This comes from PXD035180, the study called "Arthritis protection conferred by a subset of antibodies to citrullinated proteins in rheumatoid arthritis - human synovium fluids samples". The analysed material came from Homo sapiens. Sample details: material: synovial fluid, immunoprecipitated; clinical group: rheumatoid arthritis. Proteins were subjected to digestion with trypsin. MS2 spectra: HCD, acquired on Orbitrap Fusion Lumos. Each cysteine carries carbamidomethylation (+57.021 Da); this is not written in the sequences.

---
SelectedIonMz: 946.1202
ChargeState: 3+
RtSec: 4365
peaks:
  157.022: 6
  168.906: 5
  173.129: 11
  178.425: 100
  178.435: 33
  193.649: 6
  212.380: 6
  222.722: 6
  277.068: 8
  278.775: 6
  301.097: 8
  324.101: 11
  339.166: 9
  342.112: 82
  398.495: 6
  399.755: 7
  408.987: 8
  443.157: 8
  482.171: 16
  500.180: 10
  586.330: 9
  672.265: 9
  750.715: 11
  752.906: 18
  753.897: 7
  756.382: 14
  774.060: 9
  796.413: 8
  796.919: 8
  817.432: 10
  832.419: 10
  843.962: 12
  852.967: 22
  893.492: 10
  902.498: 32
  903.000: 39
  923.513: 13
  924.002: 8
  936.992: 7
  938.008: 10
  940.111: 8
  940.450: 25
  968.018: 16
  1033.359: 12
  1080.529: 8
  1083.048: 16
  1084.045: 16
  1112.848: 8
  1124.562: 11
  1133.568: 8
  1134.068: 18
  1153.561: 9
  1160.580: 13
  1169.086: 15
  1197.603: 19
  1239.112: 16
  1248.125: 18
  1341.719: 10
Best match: TVDKSTGKPTLYNVSLVMS(fo)DTAGTCY
Confidence: low, 40%
Not ruled out: something unlisted (low, 60%)
Observed mass: 2835.339 Da
Fragment annotation:
  342.112 y2
  443.157 y3
  500.180 y4
  672.265 y6
  1033.359 y9
  817.432 b8
  752.906 b14++
  796.413 b15++
  852.967 b16++
  902.498 b17++
  968.018 b18++
  1083.048 b20++
  1133.568 b21++
  1169.086 b22++
  1197.603 b23++
  1248.125 b24++
  324.101 y2-H2O
  482.171 y4-H2O
  843.962 b16-H2O++
  893.492 b17-H2O++
  1124.562 b21-H2O++
  1160.580 b22-NH3++
  1239.112 b24-H2O++
  173.129 a2
  940.111 prec-H2O+++
  940.450 prec-NH3+++
  796.919 b15++ M+1
  903.000 b17++ M+1
  1134.068 b21++ M+1